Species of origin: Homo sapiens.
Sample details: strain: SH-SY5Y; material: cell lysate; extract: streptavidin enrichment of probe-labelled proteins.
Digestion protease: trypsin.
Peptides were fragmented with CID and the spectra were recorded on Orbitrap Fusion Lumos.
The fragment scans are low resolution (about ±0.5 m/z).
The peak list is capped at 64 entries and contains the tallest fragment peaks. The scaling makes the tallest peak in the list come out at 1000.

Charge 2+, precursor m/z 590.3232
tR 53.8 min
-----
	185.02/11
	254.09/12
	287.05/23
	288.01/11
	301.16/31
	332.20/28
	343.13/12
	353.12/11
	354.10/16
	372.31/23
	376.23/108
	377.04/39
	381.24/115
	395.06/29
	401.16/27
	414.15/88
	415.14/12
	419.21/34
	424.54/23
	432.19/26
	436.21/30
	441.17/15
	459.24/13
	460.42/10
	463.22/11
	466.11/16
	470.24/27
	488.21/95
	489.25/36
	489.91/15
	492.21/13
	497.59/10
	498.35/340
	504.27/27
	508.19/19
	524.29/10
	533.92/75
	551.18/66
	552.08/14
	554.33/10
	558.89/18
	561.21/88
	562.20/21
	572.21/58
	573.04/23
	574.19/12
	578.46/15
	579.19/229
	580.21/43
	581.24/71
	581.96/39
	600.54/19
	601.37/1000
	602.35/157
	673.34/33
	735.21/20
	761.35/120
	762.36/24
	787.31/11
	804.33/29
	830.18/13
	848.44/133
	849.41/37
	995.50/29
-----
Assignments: y_1 376.23, y_2 504.27, y_3 601.37, y_4 761.35, y_4^2+ 381.24, y_5 848.44, y_6 995.50, y_6^2+ 498.35, y_7^2+ 533.92, b_3 332.20, b_4 419.21, b_5 579.19, b_7 804.33, b_4-H2O 401.16, b_5-H2O 561.21, y_1 iso1 377.04, b_5-H2O iso1 562.20, b_5 iso1 580.21, y_3 iso1 602.35, y_4 iso1 762.36, y_5 iso1 849.41
What it could be:
1. IAFSC[Carbamidomethyl]PQK[TMT6plex] [0.99]
Modifications: carbamidomethylation on C5 and a TMT 6/10/11-plex tag on K8; Molecular formula: C50[13C]4H87N12[15N]O14S; Monoisotopic mass: 1178.6321 Da; Protein: Glyoxalase domain-containing protein 4 (GLOD4, Q9HC38); Residues: 217-224; Neutral mass: 1178.632 Da; Stretches of unproven order: none